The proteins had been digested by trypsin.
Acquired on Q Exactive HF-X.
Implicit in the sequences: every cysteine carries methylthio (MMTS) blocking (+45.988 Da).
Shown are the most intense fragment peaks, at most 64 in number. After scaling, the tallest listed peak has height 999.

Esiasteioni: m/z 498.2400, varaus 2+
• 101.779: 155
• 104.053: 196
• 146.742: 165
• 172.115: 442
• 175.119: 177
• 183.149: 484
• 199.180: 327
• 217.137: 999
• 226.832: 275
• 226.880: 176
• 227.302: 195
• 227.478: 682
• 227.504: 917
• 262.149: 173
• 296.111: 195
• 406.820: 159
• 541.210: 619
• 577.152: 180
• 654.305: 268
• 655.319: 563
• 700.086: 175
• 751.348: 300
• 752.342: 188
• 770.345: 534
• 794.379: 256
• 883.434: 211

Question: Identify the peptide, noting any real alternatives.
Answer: MLPISGTCK (very high)

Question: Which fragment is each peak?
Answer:
  296.111 y2
  541.210 y5
  654.305 y6
  751.348 y7
  217.137 a2
  104.053 Imm-M

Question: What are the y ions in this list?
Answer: y2, y5, y6 and y7.

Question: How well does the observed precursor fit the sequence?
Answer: The calculated value is m/z 498.2398, and the resulting error is +0.5 ppm.

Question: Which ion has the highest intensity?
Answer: You are looking at a2 at m/z 217.137, which corresponds to the first 2 residues (ML), charge 1+, minus CO.

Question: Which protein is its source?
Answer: THUMP domain-containing protein 1 (THUMPD1, Q9NXG2), residues 162 to 170.